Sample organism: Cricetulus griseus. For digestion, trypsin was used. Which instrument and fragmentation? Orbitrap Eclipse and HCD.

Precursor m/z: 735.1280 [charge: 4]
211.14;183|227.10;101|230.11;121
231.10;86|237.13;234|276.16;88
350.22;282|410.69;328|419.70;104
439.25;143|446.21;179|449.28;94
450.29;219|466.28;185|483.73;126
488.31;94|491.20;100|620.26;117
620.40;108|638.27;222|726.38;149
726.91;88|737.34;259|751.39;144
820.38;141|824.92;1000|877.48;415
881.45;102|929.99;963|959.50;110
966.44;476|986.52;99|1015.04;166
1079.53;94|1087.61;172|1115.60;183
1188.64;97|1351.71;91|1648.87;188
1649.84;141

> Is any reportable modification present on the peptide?
No reportable modification.

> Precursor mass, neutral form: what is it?
2936.483 Da [(m/z − 1.00728) × 4].

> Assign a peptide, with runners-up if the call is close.
MHGGGPTVTAGLPLPEAYTKENLDLVEK (near certain, 99%)

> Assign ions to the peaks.
824.92 -> y14²⁺; 929.99 -> y16²⁺; 966.44 -> b11; 410.69 -> b9-H2O²⁺; 737.34 -> b8; 638.27 -> b7; 1648.87 -> y14; 211.14 -> internal-LP; 446.21 -> b10-H2O²⁺; 1087.61 -> y9; 1015.04 -> y18²⁺; 820.38 -> b9-H2O; 483.73 -> b11²⁺; 230.11 -> internal-TAG; 620.26 -> b7-H2O; 959.50 -> y8; 419.70 -> b9²⁺; 881.45 -> y15²⁺; 227.10 -> internal-PE; 986.52 -> y17²⁺; 1188.64 -> y10; 1079.53 -> b12; 488.31 -> y4; 1351.71 -> y11; 276.16 -> y2

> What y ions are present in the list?
y2, y4, y8, y9, y10, y11, y14, y15, y16, y17 and y18.

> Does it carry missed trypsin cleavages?
Cleavage did not occur after K20; the total is 1.

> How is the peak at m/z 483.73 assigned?
The m/z 483.73 peak is b11²⁺, meaning the first 11 residues (MHGGGPTVTAG), charge 2+.